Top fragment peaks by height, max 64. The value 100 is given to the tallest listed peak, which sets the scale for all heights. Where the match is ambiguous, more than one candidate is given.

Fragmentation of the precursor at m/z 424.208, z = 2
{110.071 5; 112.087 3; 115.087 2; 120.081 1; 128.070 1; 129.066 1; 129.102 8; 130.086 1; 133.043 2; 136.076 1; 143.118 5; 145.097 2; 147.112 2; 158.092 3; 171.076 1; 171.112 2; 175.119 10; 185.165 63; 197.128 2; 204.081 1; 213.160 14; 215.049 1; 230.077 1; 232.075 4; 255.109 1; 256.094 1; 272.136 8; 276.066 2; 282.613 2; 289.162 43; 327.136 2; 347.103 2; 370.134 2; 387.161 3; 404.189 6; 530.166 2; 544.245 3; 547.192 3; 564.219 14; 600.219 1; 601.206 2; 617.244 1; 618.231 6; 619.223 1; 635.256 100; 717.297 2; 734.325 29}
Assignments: 112.087 -> immonium R-NH3, 133.043 -> immonium C(cam), 143.118 -> internal VA-CO, 158.092 -> y1-NH3, 171.112 -> internal VA, 175.119 -> y1, 185.165 -> a2, 204.081 -> internal AC(+57.02)-CO, 213.160 -> b2, 230.077 -> internal DN, 232.075 -> internal AC(+57.02), 272.136 -> y2-NH3, 276.066 -> internal C(+57.02)D, 282.613 -> y4++, 289.162 -> y2, 347.103 -> internal AC(+57.02)D, 387.161 -> y3-NH3, 404.189 -> y3, 547.192 -> y4-NH3, 564.219 -> y4, 617.244 -> y5-H2O, 618.231 -> y5-NH3, 635.256 -> y5, 717.297 -> y6-NH3, 734.325 -> y6
Possible sequences:
1. IVAC(+57.02)DNR (prob. 0.99)
PTMs: carbamidomethylation on C4; Elemental formula: C33H58N12O12S; Theoretical neutral mass: 846.4018 Da; Backbone bonds with an ion: 6 of 6; Protein: Non-secretory ribonuclease (RNASE2, P10153); Protein's organism: Homo sapiens; Measured neutral mass: 846.401 Da; Peptide ends: one end was not made by the enzyme

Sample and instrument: Source organism: Homo sapiens. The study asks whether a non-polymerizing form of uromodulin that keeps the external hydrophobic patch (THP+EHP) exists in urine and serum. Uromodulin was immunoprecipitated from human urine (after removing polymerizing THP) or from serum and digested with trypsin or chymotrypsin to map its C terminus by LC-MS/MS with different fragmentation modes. Sample details: material: urine; method: Orbitrap Exploris 480, FAIMS 3 compensation voltages, 180 min gradient. Proteins were proteolysed with trypsin. The fragmentation method was HCD.